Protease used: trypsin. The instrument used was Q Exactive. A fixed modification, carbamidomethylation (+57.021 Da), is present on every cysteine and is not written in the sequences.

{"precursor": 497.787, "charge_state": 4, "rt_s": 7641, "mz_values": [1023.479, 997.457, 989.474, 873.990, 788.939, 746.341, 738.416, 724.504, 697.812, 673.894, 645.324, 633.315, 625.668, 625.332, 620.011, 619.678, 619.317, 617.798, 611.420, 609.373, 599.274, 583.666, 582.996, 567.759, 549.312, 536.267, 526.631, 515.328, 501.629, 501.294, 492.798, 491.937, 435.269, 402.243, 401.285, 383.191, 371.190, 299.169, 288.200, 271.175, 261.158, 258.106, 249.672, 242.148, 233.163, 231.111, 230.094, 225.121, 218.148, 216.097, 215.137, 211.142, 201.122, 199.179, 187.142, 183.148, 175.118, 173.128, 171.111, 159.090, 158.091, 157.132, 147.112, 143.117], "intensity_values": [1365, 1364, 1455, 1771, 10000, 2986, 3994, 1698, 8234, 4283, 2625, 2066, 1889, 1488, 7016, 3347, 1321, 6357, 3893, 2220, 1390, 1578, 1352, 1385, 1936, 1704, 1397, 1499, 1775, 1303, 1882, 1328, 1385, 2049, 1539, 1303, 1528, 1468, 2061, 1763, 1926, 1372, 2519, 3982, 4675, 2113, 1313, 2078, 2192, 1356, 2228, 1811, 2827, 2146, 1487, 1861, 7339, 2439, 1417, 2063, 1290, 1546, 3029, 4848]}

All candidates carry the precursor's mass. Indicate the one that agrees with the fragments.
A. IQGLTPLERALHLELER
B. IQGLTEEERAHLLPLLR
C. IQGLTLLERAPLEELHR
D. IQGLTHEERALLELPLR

Option B. How many b and y ions match? 7 for A, 14 for B, 8 for C and 9 for D.

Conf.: almost certain
Annotated peaks: y1-NH3 (158.091), y1 (175.118), b2-NH3 (225.121), b2 (242.148), y4++ (249.672), a3 (271.175), y2 (288.200), b3 (299.169), y3 (401.285), int AHLL (435.269), y15+++ (582.996), y10++ (609.373), y5 (611.420), y11++ (673.894), y6 (724.504), y12++ (738.416), y13++ (788.939), y15++ (873.990)